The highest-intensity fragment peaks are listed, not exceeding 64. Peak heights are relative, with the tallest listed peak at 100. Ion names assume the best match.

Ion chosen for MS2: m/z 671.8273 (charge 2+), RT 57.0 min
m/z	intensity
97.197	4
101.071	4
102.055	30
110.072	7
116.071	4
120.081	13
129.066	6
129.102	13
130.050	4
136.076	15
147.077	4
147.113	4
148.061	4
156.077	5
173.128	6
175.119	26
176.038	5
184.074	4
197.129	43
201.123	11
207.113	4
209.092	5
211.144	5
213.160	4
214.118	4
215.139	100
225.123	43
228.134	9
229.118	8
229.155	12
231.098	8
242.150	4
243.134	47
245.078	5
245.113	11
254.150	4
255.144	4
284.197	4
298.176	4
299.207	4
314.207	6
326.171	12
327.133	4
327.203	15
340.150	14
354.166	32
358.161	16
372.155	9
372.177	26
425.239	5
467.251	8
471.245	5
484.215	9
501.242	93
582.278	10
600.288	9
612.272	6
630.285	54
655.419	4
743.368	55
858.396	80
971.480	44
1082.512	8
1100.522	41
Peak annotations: 215.139 is a2; 501.242 is y4; 858.396 is y7; 743.368 is y6; 630.285 is y5; 243.134 is b2; 971.480 is y8; 225.123 is b2-H2O; 1100.522 is y9; 354.166 is b3-H2O; 102.055 is a1; 372.177 is b3; 175.119 is y1; 358.161 is internal-ELD; 340.150 is internal-ELD-H2O; 201.123 is internal-LD-CO; 582.278 is b5-H2O; 600.288 is b5; 484.215 is y4-NH3; 229.118 is internal-LD; 467.251 is b4-H2O; 1082.512 is y9-H2O; 612.272 is y5-H2O; 471.245 is internal-IELD; 327.133 is internal-PND
Suggested sequence: EIELDIEPNDR - very high
Elemental formula: C56H91N15O23 | Monoisotopic mass: 1341.6412 Da | Explained intensity: 73% | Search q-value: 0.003 | From protein: Ubiquitin-like protein NEDD8 (ned-8, Q93725) | Precursor neutral mass: 1341.640 Da

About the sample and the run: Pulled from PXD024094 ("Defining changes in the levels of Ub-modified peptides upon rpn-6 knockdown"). Sample source (organism): Caenorhabditis elegans. Study of how proteasome loss changes ubiquitinated peptides in young adult Caenorhabditis elegans. Day-5 adult worms were fed control vector RNAi or rpn-6 RNAi, and diGly-modified peptides were enriched and quantified label-free. Sample details: material: whole worms; genotype: wild type; time: day 5 of adulthood; extract: diGly (K-ε-GG) peptide enrichment; treatment: vector RNAi (control). For digestion, trypsin was used. Instrument: Q Exactive HF (fragmentation by HCD).